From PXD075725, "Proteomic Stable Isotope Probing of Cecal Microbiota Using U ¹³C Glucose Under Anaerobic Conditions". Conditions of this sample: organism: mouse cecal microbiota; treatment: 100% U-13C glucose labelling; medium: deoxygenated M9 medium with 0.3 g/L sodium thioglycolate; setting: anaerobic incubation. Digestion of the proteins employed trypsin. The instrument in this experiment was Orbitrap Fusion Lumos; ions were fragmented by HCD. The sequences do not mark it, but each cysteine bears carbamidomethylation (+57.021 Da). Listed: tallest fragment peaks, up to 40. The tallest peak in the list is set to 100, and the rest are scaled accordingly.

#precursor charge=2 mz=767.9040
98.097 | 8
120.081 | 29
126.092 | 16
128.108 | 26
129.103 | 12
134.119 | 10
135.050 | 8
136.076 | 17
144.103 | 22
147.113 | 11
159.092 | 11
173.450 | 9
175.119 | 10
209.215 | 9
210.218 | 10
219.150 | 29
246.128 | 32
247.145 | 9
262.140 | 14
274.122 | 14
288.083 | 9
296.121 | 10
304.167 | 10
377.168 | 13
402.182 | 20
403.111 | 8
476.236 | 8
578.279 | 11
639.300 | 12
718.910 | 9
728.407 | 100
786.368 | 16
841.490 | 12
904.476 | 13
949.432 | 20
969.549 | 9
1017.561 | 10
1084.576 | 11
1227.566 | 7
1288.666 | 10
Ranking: {"FVGFDQIPGLASQR": "very strong, 99%"}
Mods: none; Calculated monoisotopic mass: 1533.7940 Da; Share of listed intensity explained: 37%; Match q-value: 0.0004
Marked peaks:
120.08: immonium F
175.12: y1
219.15: a2
247.15: b2
304.17: b3
728.41: y7
841.49: y8
969.55: y9
1084.58: y10
1288.67: y12